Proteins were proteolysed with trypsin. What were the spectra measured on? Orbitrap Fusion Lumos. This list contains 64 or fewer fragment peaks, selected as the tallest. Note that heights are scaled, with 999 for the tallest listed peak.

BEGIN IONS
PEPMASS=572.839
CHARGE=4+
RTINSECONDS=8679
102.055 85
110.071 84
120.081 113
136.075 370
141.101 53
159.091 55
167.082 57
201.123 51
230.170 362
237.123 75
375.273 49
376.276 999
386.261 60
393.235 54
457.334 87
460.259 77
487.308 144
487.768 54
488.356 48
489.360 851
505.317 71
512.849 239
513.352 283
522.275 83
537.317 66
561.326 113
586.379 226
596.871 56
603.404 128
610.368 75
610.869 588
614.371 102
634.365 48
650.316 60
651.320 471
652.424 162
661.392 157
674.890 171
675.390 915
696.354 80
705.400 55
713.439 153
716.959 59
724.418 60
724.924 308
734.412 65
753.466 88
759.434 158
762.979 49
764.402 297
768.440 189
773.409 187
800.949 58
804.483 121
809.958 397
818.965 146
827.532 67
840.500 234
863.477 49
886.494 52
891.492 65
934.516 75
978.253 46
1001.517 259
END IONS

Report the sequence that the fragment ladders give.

The uncharged mass of the precursor at m/z 572.839 (4+) is 2287.327 Da.

Stepping through the y ions from the C-terminus, beginning from water plus a proton (19.018):
y1 376.276: +357.258 = K(+229.16)
y2 489.360: +113.084 = L/I
y3 652.424: +163.064 = Y
y4 753.466: +101.042 = T
y5 840.500: +87.034 = S
Going from the last y ion to the whole peptide (MH+): 1447.83 = residues left unassigned

The b ladder begins at 1.007 (a proton) and is read from the N-terminus:
b1 393.235: +392.228 = Y with the terminal +229.16
b2 522.275: +129.040 = E
b3 651.320: +129.045 = E
b4 764.402: +113.082 = L/I
b5 863.477: +99.075 = V

Given the precursor mass, the b ion at 863.477 and the y ion at 840.500 break bonds that are 585.36 apart: residues left unassigned

Reading, N- to C-terminus: [+229.1629]-YEELV{585.36}STYLK[+229.1629] (unresolved stretches are given as masses). I and L are not distinguished.

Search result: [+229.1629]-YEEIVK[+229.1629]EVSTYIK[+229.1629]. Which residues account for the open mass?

585.36 = K[+229.1629]EV (calculated 585.369)
Its calculated mass is 2287.328 Da, and the precursor gives 2287.327.

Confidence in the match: 0.99
Assigned peaks: 102.055 [immonium E] | 136.075 [immonium Y] | 230.170 [whole tag] | 376.276 [y_1] | 393.235 [b_1] | 457.334 [int(VK[+229.1629])] | 487.308 [int(K[+229.1629]E)] | 489.360 [y_2] | 522.275 [b_2] | 586.379 [int(VK[+229.1629]E)] | 610.869 [b_6(2+)] | 651.320 [b_3] | 652.424 [y_3] | 675.390 [b_7(2+)] | 713.439 [y_8(2+)] | 724.924 [b_8(2+)] | 753.466 [y_4] | 759.434 [b_9-H2O(2+)] | 762.979 [y_9(2+)] | 764.402 [b_4] | 768.440 [b_9(2+)] | 809.958 [b_10-H2O(2+)] | 818.965 [b_10(2+)] | 840.500 [y_5] | 863.477 [b_5] | 891.492 [b_11-H2O(2+)]